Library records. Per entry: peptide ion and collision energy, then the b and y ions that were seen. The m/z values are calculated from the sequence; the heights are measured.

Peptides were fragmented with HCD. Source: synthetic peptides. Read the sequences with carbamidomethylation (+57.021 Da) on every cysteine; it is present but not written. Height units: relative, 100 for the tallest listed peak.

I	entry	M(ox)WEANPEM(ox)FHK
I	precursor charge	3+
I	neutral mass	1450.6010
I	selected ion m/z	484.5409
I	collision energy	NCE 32
m/e;Height (%);label
147.113;25;y(1)
284.172;23;y(2)
289.641;3;y(4)^2+
334.122;33;b(2)
402.689;100;y(6)^2+
431.240;15;y(3)
459.711;8;y(7)^2+
463.165;25;b(3)
534.202;17;b(4)
559.750;3;y(9)^2+
578.276;51;y(4)
648.245;20;b(5)
707.318;20;y(5)
804.371;57;y(6)
918.414;7;y(7)
989.451;3;y(8)

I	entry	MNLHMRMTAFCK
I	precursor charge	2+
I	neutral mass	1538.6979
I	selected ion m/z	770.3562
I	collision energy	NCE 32
m/e;Height (%);label
147.113;37;y(1)
246.091;54;b(2)
307.143;100;y(2)
359.175;8;b(3)
454.212;30;y(3)
496.234;16;b(4)
508.235;14;b(8)^2+
525.249;20;y(4)
543.754;35;b(9)^2+
591.272;30;y(9)^2+
617.288;17;b(10)^2+
626.297;11;y(5)
627.274;9;b(5)
647.815;20;y(10)^2+
697.303;21;b(11)^2+
704.836;18;y(11)^2+
757.337;9;y(6)
783.375;11;b(6)
913.438;20;y(7)
914.416;11;b(7)
1015.463;10;b(8)
1044.479;33;y(8)
1086.500;37;b(9)
1181.538;31;y(9)
1233.569;57;b(10)
1294.622;9;y(10)
1393.600;8;b(11)

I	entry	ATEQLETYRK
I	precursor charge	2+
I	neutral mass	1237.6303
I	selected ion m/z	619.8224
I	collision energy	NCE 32
m/e;Height (%);label
147.113;12;y(1)
173.092;29;b(2)
302.135;8;b(3)
303.214;9;y(2)
405.229;5;y(6)^2+
430.193;18;b(4)
466.277;15;y(3)
469.259;14;y(7)^2+
533.780;33;y(8)^2+
543.277;6;b(5)
546.770;3;b(9)^2+
567.325;48;y(4)
584.304;29;y(9)^2+
672.320;3;b(6)
696.367;100;y(5)
809.452;91;y(6)
937.510;51;y(7)
1066.553;36;y(8)
1092.532;4;b(9)
1167.600;1;y(9)

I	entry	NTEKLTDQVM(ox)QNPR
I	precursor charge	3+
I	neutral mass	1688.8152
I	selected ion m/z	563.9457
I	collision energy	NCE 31
m/e;Height (%);label
175.119;27;y(1)
216.098;20;b(2)
272.172;42;y(2)
331.158;24;y(5)^2+
345.140;8;b(3)
380.692;15;y(6)^2+
386.215;21;y(3)
401.701;9;b(7)^2+
465.730;9;b(8)^2+
514.273;65;y(4)
586.320;11;b(5)
661.309;100;y(5)
673.348;13;y(11)^2+
687.367;5;b(6)
737.870;17;y(12)^2+
760.377;23;y(6)
788.393;7;y(13)^2+
802.394;21;b(7)
930.453;27;b(8)
1029.521;7;b(9)

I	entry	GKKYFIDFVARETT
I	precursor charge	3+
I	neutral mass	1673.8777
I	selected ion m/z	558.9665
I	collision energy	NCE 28
m/e;Height (%);label
120.066;36;y(1)
186.124;6;b(2)
221.113;3;y(2)
314.219;4;b(3)
338.685;8;y(6)^2+
369.221;8;b(6)^2+
412.219;3;y(7)^2+
426.734;27;b(7)^2+
477.282;6;b(4)
500.269;15;b(8)^2+
506.257;11;y(4)
549.803;16;b(9)^2+
577.294;100;y(5)
624.350;8;b(5)
663.372;3;b(11)^2+
676.362;50;y(6)
681.340;2;y(11)^2+
727.893;6;b(12)^2+
737.434;11;b(6)
745.388;9;y(12)^2+
778.417;9;b(13)^2+
823.431;27;y(7)
852.461;11;b(7)
938.458;26;y(8)
999.530;10;b(8)

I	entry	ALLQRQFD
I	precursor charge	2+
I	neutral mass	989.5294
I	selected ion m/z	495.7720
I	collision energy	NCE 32
m/e;Height (%);label
134.045;5;y(1)
185.128;34;b(2)
281.113;7;y(2)
298.213;3;b(3)
403.711;6;y(6)^2+
565.273;23;y(4)
582.372;7;b(5)
693.331;59;y(5)
710.431;11;b(6)
806.416;100;y(6)
919.500;5;y(7)

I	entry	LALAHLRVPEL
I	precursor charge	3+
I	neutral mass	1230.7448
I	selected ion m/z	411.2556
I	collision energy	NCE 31
m/e;Height (%);label
132.102;39;y(1)
185.128;100;b(2)
298.213;16;b(3)
358.197;30;y(3)
388.250;17;b(7)^2+
432.259;91;y(7)^2+
437.785;7;b(8)^2+
467.777;50;y(8)^2+
486.311;6;b(9)^2+
506.309;14;b(5)
524.319;25;y(9)^2+
550.832;12;b(10)^2+
559.838;69;y(10)^2+
613.367;25;y(5)
726.451;59;y(6)
863.510;27;y(7)
934.547;25;y(8)

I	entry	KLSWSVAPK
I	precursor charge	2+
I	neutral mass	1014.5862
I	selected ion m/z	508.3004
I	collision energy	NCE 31
m/e;Height (%);label
147.113;10;y(1)
242.186;12;b(2)
244.166;89;y(2)
315.203;25;y(3)
329.218;3;b(3)
351.203;1;b(6)^2+
414.271;4;y(4)
501.303;14;y(5)
515.298;2;b(4)
602.330;3;b(5)
687.382;15;y(6)
701.398;9;b(6)
772.435;25;b(7)
774.414;100;y(7)
869.488;4;b(8)
887.499;54;y(8)